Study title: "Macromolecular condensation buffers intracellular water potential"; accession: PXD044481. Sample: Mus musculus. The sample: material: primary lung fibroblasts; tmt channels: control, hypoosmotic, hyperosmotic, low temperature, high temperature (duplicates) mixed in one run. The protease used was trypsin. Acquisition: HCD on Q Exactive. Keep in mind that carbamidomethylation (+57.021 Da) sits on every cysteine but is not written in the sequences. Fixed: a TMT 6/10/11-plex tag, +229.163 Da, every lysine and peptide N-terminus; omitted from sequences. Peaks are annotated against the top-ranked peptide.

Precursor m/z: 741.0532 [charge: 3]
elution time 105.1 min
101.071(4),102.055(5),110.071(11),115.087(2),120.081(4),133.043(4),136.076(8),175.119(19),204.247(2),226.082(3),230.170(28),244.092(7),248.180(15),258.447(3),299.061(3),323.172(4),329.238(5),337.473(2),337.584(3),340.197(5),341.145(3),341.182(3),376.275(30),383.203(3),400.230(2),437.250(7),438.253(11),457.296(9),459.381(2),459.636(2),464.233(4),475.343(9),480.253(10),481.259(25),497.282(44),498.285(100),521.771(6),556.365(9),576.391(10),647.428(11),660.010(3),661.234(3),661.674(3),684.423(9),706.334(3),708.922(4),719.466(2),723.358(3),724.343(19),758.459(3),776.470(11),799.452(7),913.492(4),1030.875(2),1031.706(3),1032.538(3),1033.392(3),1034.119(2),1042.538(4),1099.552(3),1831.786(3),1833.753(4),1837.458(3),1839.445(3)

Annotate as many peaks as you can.
y1 +K at 376.275, y2 +V at 475.343, y3 +T at 576.391, y4 +A at 647.428, y5 +E at 776.470, b1 +V at 329.238, b2 +Q at 457.296, b3 +V at 556.365, b4 +Q at 684.423, b5 +D at 799.452, b6 +N at 913.492, b7 +E at 1042.538, b8 +G at 1099.552, y5-18 at 758.459, imm. Q at 101.071, imm. E at 102.055, imm. C(cam) at 133.043, tag ion at 230.170

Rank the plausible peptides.
VQVQDNEGCSVEATVK
Certainty: 0.99

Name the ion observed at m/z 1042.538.
The annotation at m/z 1042.538 is b7, which stands for the first 7 residues (VQVQDNE), charge 1+.

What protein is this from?
Filamin-A (Flna, Q8BTM8), residues 709 to 724.

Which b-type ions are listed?
b1, b2, b3, b4, b5, b6, b7 and b8.